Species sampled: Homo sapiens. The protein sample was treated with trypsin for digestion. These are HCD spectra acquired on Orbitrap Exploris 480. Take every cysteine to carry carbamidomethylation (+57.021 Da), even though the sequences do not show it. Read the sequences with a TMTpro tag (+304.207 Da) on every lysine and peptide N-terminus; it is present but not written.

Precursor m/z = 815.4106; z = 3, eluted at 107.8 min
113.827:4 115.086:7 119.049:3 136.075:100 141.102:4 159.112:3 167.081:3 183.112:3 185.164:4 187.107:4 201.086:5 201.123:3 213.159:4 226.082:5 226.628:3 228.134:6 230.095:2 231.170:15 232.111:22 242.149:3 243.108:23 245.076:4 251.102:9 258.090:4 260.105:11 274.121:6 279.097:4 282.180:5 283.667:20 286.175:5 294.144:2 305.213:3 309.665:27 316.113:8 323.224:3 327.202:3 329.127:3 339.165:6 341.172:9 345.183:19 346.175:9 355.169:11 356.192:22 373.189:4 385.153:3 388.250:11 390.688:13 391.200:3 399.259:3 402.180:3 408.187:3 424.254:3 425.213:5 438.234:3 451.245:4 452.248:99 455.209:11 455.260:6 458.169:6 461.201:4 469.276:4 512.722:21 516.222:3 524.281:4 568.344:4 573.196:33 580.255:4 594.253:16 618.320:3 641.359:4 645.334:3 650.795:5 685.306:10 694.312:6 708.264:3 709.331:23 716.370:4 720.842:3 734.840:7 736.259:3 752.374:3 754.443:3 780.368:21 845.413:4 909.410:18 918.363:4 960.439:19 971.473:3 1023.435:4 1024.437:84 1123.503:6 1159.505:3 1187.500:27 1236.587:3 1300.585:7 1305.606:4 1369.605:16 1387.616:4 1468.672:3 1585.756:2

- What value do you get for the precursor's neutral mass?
  Computed: 2443.210 Da. Method: (m/z − 1.00728) × 3.

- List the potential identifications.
  M(ox)PCAEDYLSVVLNQLCVL, 99%

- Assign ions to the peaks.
  136.075 Y immonium, 159.112 internal-SV-CO, 183.112 internal-LS-H2O, 187.107 internal-SV, 201.086 internal-AE, 201.123 internal-LS, 213.159 y2-H2O, 228.134 internal-LN, 230.095 internal-PC-CO, 231.170 y2, 232.111 internal-CV-CO, 242.149 internal-QL, 243.108 internal-NQ, 245.076 internal-ED, 251.102 internal-DY-CO, 258.090 internal-PC, 260.105 internal-CV, 274.121 internal-LC, 279.097 internal-DY, 286.175 internal-SVV, 305.213 cleaved tag, 316.113 internal-AED, 327.202 internal-VLN, 329.127 internal-PCA, 356.192 internal-LNQ, 373.189 y3-H2O, 391.200 y3, 399.259 internal-LSVV, 402.180 internal-QLC, 424.254 a1, 452.248 b1, 455.260 internal-VLNQ, 458.169 internal-PCAE, 469.276 internal-LNQL, 516.222 internal-NQLC, 573.196 internal-PCAED, 645.334 b3-CH4SO, 709.331 b3, 716.370 b4-CH4SO, 736.259 internal-PCAEDY, 752.374 a4, 780.368 b4, 845.413 b5-CH4SO, 909.410 b5, 960.439 b6-CH4SO, 1024.437 b6, 1123.503 b7-CH4SO, 1159.505 a7, 1187.500 b7, 1236.587 b8-CH4SO, 1300.585 b8, 1369.605 b9-H2O, 1387.616 b9, 1468.672 b10-H2O, 1585.756 b11

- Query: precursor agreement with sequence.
  The calculated m/z comes out at 815.4113, for an error of -0.9 ppm.

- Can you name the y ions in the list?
  y2 and y3.

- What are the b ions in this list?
  b1, b3, b4, b5, b6, b7, b8, b9 and b11.